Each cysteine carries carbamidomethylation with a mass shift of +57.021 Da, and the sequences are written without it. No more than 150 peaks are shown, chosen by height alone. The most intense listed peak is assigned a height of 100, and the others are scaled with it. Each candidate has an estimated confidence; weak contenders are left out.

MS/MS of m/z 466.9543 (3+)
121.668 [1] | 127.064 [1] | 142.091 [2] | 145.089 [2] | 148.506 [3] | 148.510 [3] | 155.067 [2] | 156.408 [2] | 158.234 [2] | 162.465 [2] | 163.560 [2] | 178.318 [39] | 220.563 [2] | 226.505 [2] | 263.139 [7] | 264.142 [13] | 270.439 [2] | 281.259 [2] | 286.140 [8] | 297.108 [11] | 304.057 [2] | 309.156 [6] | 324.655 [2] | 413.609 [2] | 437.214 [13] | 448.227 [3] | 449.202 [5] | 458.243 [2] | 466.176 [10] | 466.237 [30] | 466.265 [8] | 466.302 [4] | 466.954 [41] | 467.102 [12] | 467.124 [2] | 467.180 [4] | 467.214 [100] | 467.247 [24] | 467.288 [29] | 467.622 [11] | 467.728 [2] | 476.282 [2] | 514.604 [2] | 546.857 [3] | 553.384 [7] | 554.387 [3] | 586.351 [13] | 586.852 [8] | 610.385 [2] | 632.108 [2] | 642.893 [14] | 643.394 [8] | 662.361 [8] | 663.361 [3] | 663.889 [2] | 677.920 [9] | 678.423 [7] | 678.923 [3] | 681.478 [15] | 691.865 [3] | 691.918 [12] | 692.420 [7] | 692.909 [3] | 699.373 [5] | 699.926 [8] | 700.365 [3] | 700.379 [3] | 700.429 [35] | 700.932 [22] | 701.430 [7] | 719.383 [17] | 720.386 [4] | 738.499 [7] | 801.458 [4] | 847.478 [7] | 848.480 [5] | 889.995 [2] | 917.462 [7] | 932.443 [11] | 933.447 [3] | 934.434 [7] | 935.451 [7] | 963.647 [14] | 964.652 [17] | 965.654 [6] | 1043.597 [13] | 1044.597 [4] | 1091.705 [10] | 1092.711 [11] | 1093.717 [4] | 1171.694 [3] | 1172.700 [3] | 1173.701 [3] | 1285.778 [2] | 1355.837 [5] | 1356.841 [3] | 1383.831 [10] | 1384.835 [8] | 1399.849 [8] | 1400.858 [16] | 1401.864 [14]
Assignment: YQQKPGKVPKLL
Assignment confidence: 0.99
Modifications: none
Calculated mass: 1397.8395 Da
Precursor error: +1.1 ppm
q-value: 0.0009
Protein: Immunoglobulin kappa variable 1-27 (IGKV1-27, A0A075B6S5)
Location: 58-69
Species: Homo sapiens
What each peak is:
309.156 → c(2)
437.214 → c(3)
466.954 → parent+++
553.384 → z(5)
554.387 → z(5)+H
586.351 → c(10)++
586.852 → c(10)++ iso1
610.385 → z(11)++
642.893 → c(11)++
643.394 → c(11)++ iso1
662.361 → c(5)
663.361 → c(5) iso1
699.926 → parent++
719.383 → c(6)
720.386 → c(6) iso1
738.499 → z(7)
847.478 → c(7)
848.480 → c(7) iso1
963.647 → z(9)
964.652 → z(9)+H
965.654 → z(9)+H iso1
1043.597 → c(9)
1044.597 → c(9) iso1
1091.705 → z(10)
1092.711 → z(10)+H
1093.717 → z(10)+H iso1
1171.694 → c(10)
1172.700 → c(10) iso1
1173.701 → c(10) iso2

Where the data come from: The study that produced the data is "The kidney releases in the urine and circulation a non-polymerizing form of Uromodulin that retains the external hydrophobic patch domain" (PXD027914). This sample is of Homo sapiens origin. enzyme=chymotrypsin. Fragmentation by EThcD.